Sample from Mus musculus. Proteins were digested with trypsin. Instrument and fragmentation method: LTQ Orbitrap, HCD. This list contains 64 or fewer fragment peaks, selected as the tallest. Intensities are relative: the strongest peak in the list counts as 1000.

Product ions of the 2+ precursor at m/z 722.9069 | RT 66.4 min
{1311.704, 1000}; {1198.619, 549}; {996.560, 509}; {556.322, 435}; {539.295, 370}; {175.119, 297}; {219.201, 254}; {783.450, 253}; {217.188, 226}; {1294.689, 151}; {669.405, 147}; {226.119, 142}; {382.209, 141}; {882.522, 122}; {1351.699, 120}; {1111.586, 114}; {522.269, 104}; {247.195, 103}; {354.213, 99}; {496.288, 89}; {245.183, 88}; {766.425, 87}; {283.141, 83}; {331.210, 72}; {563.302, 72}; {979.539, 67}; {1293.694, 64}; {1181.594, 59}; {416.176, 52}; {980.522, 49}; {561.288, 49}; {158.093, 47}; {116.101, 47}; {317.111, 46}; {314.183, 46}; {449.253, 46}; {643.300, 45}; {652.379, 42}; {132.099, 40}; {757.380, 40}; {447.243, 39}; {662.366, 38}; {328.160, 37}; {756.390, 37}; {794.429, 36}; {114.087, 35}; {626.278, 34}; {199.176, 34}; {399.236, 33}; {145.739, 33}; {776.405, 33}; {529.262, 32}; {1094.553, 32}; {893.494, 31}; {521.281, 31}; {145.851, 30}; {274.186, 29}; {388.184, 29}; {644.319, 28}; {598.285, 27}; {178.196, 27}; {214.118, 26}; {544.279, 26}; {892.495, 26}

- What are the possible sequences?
  [Dimethyl:2H(4)]-TLSDNVNLPQGVR - high, 90%

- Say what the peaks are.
  y1-17 158.093
y1 175.119
int(NV) 214.118
a2 219.201
int(PQ) 226.119
b2 247.195
y2 274.186
int(PQG) 283.141
y3-17 314.183
int(SDN) 317.111
int(NVN) 328.160
y3 331.210
int(PQGV) 382.209
int(SDNV) 416.176
b4 449.253
y5-17 539.295
y5 556.322
b5 563.302
y6-17 652.379
b6 662.366
y6 669.405
y7-17 766.425
b7 776.405
y7 783.450
y8 882.522
y9-17 979.539
y9 996.560
y10-17 1094.553
y10 1111.586
y11-17 1181.594
y11 1198.619
y12-18 1293.694
y12 1311.704

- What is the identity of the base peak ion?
  The ion observed at m/z 1311.704 is y12. It represents the last 12 residues (LSDNVNLPQGVR), charge 1+.

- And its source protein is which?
  Serine/threonine-protein kinase DCLK1 (Dclk1, Q9JLM8), residues 94 to 106.

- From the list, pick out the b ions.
  b2, b4, b5, b6 and b7.